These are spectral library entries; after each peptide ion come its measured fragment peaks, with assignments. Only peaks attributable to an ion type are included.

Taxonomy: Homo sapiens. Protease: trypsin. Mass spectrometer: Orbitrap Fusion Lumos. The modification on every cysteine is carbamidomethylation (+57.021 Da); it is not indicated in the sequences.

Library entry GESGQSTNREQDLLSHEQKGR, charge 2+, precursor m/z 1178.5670
175.119 8 y1
232.139 4 y2
360.235 3 y3
488.292 12 y4
754.398 3 y6
841.423 6 y7
917.401 3 b9
954.513 4 y8
1046.434 4 b10
1050.574 3 y9-NH3
1062.995 4 b19^2
1067.592 52 y9
1077.018 6 y19-NH3^2
1085.532 33 y19^2
1170.056 100 parent-NH3^2
1174.508 3 b11
1182.614 3 y10
1289.531 47 b12
1310.678 4 y11
1402.614 3 b13
1439.704 4 y12
1868.821 4 b17
Reliability: 99%

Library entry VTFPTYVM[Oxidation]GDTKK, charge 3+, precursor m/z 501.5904
120.081 85 imm. F
129.102 79 y1-H2O
136.076 62 imm. Y
147.113 45 y1
171.113 21 int. PT-CO
173.128 61 a2
183.112 17 b2-H2O
199.107 17 int. PT
201.123 69 b2
330.182 20 b3-H2O
362.172 16 int. PTY
461.237 32 int. PTYV
546.292 28 b5
548.305 16 y5
578.289 100 y10^2
651.820 31 y11^2
652.322 41 y11^2 13C
695.339 26 y6
794.407 17 y7
893.467 16 y8-CH4SO
957.464 28 y8
1155.571 20 y10
Reliability: 99%